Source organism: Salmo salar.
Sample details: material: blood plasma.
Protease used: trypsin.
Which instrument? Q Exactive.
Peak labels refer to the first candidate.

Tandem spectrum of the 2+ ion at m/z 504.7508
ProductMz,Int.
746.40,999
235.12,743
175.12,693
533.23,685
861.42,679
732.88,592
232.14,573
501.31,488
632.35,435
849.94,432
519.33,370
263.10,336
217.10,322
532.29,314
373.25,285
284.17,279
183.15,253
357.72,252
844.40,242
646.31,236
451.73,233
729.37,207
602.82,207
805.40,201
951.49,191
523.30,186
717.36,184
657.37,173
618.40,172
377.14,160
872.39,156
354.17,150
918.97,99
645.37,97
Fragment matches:
ion	m/z
y1	175.12
y3	373.25
y4	501.31
y5	632.35
y6	746.40
y7	861.42
b2	263.10
b3	377.14
y6-NH3	729.37
y7-NH3	844.40
Candidate sequences:
* FDNMQVVR: secure
Elemental formula: C43H69N13O13S
Monoisotopic mass: 1007.4859 Da
Share of listed intensity explained: 39%
Organism: Salmo salar
Residues whose order the peaks leave open: none